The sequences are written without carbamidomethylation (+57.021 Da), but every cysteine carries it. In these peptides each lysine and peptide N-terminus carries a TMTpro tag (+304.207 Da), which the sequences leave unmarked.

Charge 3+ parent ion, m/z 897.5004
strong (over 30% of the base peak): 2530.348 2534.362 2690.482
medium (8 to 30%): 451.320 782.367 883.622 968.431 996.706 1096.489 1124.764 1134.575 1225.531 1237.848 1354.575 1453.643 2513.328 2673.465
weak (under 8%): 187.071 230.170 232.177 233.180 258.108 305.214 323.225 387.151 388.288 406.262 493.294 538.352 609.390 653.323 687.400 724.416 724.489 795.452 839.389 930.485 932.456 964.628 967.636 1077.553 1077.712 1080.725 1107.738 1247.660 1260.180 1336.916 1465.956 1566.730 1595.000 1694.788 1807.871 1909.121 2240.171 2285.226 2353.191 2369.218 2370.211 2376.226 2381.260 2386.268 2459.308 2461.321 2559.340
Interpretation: TSCEGEQEEVIQIKK, 99%
Theoretical neutral mass: 2689.4778 Da; Explained intensity: 58%; Cleavages seen: 14 of 14
Peak labels: y1 = 451.320 | y2 = 883.622 | y3 = 996.706 | y4 = 1124.764 | y5 = 1237.848 | y6 = 1336.916 | y7 = 1465.956 | y8 = 1595.000 | y11 = 1909.121 | y14 = 2285.226 | b1 = 406.262 | b2 = 493.294 | b3 = 653.323 | b4 = 782.367 | b5 = 839.389 | b6 = 968.431 | b7 = 1096.489 | b8 = 1225.531 | b9 = 1354.575 | b10 = 1453.643 | b11 = 1566.730 | b12 = 1694.788 | b13 = 1807.871 | b14 = 2240.171 | y4-NH3 = 1107.738 | precursor = 2690.482 | EG internal = 187.071 | EQ internal = 258.108 | EQE internal = 387.151 | tag ion = 305.214

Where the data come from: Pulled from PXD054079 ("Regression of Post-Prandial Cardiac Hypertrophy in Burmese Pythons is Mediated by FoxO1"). Organism of origin: Python bivittatus. Sample details: material: heart ventricle tissue; mixed: pooled feeding timepoints (TMT multiplex). For digestion, trypsin was used. Data were collected on Q Exactive HF-X. Fragment m/z values are singly charged equivalents where a charge could be assigned, and as recorded otherwise.